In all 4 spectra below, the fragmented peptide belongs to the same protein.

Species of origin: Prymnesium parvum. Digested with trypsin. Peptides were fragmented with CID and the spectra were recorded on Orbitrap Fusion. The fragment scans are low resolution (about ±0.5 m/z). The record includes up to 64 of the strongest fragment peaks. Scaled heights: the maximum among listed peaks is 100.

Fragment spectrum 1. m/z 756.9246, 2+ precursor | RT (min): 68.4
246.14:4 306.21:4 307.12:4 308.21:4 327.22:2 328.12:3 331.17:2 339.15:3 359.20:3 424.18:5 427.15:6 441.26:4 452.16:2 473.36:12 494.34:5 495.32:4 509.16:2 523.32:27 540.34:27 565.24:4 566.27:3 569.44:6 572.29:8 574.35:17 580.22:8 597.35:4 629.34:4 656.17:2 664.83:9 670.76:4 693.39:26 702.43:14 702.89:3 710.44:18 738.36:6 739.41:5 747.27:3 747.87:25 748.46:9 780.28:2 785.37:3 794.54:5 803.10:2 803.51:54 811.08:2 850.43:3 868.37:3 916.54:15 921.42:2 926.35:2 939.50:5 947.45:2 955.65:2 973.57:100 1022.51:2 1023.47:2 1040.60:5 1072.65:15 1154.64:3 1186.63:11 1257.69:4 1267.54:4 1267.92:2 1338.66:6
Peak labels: 246.14 [y(2)+ +AR]; 359.20 [y(3)+ +L]; 473.36 [y(4)+ +N]; 574.35 [y(5)+ +T]; 702.43 [y(6)+ +Q]; 803.51 [y(7)+ +T]; 916.54 [y(8)+ +I]; 973.57 [y(9)+ +G]; 1072.65 [y(10)+ +V]; 1186.63 [y(11)+ +N]; 1257.69 [y(12)+ +A]; 629.34 [y(12)++]; 664.83 [y(13)++ +A]; 327.22 [b(4)+]; 441.26 [b(5)+ +N]; 540.34 [b(6)+ +V]; 597.35 [b(7)+ +G]; 710.44 [b(8)+ +I]; 939.50 [b(10)+ +TQ]; 1040.60 [b(11)+ +T]; 1154.64 [b(12)+ +N]; 1338.66 [b(14)+ +LA]; 785.37 [y(7)-H2O+]; 955.65 [y(9)-H2O+]; 424.18 [b(5)-NH3+]; 523.32 [b(6)-NH3+]; 580.22 [b(7)-NH3+]; 693.39 [b(8)-NH3+]; 794.54 [b(9)-NH3+]; 1022.51 [b(11)-H2O+]; 1023.47 [b(11)-NH3+]; 747.87 [prec-H2O++]
Peptide: AIAANVGITQTNLAR [very high]

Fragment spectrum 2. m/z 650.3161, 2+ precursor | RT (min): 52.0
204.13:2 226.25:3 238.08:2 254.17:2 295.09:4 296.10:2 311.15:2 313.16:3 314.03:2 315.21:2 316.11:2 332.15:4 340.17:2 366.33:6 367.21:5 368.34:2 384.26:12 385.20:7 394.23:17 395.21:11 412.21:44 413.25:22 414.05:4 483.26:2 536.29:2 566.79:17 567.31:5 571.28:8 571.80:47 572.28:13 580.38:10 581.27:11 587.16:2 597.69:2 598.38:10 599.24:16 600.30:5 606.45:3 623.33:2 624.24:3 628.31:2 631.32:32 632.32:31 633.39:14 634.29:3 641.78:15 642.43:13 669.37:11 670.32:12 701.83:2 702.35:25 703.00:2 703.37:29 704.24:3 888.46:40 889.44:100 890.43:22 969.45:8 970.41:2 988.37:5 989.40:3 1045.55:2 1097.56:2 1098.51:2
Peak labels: 204.13 [y(2)+ +GK]; 332.15 [y(3)+ +Q]; 631.32 [y(6)+ +PSD]; 702.35 [y(7)+ +A]; 888.46 [y(8)+ +W]; 571.28 [y(11)++ +PGV]; 313.16 [b(4)+]; 412.21 [b(5)+ +V]; 598.38 [b(6)+ +W]; 669.37 [b(7)+ +A]; 315.21 [y(3)-NH3+]; 969.45 [y(9)-H2O+]; 238.08 [b(3)-H2O+]; 295.09 [b(4)-H2O+]; 394.23 [b(5)-H2O+]; 580.38 [b(6)-H2O+]; 384.26 [a(5)+]
Peptide: TGPGVWAPSDQGK [very high]

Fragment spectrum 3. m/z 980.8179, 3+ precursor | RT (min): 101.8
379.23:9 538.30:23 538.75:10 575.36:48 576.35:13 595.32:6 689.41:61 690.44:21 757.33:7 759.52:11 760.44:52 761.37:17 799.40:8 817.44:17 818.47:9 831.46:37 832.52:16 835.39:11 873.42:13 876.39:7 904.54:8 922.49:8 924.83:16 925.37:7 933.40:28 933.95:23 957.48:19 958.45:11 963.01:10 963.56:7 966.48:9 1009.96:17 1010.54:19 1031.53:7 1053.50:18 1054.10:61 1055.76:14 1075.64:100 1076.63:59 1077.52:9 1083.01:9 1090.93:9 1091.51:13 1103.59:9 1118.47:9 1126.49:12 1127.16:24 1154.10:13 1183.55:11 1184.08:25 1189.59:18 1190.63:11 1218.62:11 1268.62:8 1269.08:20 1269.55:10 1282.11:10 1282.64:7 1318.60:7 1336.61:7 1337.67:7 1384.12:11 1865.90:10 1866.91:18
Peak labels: 379.23 [y(3)+ +GFR]; 575.36 [y(5)+ +PV]; 689.41 [y(6)+ +N]; 760.44 [y(7)+ +A]; 831.46 [y(8)+ +A]; 1075.64 [y(10)+ +PF]; 538.30 [y(10)++]; 1189.59 [y(11)+ +N]; 595.32 [y(11)++]; 1336.61 [y(12)+ +F]; 1009.96 [y(19)++]; 1053.50 [y(20)++ +S]; 1269.08 [y(24)++]; 835.39 [b(8)+]; 922.49 [b(9)+ +S]; 876.39 [b(17)++]; 1865.90 [b(18)+ +N]; 933.40 [b(18)++]; 1055.76 [b(20)++ +PF]; 1091.51 [b(21)++ +A]; 1126.49 [b(22)++ +A]; 1183.55 [b(23)++ +N]; 1282.11 [b(25)++ +PV]; 1384.12 [b(27)++ +GF]; 904.54 [b(9)-H2O+]; 817.44 [b(8)-H2O+ or y(15)-H2O++]; 576.35 [y(5)+ isotope]; 690.44 [y(6)+ isotope]; 761.37 [y(7)+ isotope]; 832.52 [y(8)+ isotope]; 1076.63 [y(10)+ isotope]; 1190.63 [y(11)+ isotope]; 1337.67 [y(12)+ isotope]
Peptide: YAAVTETVSAPAKGEEFNPFAANPVGFR [very high]

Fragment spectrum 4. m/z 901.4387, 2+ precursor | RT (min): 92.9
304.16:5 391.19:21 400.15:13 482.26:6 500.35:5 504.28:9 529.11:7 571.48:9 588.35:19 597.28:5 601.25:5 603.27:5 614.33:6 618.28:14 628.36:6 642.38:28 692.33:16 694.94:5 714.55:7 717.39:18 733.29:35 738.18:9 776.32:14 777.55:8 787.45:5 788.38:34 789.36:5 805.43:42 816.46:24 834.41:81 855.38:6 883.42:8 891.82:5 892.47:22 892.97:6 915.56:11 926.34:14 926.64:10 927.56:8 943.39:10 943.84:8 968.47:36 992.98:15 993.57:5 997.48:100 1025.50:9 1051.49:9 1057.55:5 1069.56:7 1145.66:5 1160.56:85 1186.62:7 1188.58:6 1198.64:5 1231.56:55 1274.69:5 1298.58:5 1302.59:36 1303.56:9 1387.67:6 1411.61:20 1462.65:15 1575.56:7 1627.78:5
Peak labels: 304.16 [y(2)+ +ER]; 391.19 [y(3)+ +S]; 504.28 [y(4)+ +L]; 618.28 [y(5)+ +N]; 733.29 [y(6)+ +D]; 834.41 [y(7)+ +T]; 997.48 [y(8)+ +Y]; 1160.56 [y(9)+ +Y]; 1231.56 [y(10)+ +A]; 1302.59 [y(11)+ +A]; 1462.65 [y(12)+ +C[Carbamidomethyl]]; 788.38 [y(13)++ +L]; 500.35 [b(4)+]; 642.38 [b(6)+ +AA]; 805.43 [b(7)+ +Y]; 968.47 [b(8)+ +Y]; 1069.56 [b(9)+ +T]; 1298.58 [b(11)+ +DN]; 1411.61 [b(12)+ +L]; 1627.78 [b(14)+ +SE]; 601.25 [y(5)-NH3+]; 816.46 [y(7)-H2O+]; 482.26 [b(4)-H2O+]; 787.45 [b(7)-H2O+]; 1051.49 [b(9)-H2O+]; 614.33 [a(6)+]; 892.47 [prec-H2O++]; 1303.56 [y(11)+ isotope]
Peptide: IILC[Carbamidomethyl]AAYYTDNLSER [very high]

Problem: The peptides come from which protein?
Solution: Uncharacterized protein (AB1Y20_019981, A0AB34JTT7).

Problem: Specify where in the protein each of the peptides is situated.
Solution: TGPGVWAPSDQGK (377-389), IILCAAYYTDNLSER (390-404), YAAVTETVSAPAKGEEFNPFAANPVGFR (532-559), AIAANVGITQTNLAR (853-867).

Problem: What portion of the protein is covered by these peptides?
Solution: 8% of the protein: 71 of 876 residues.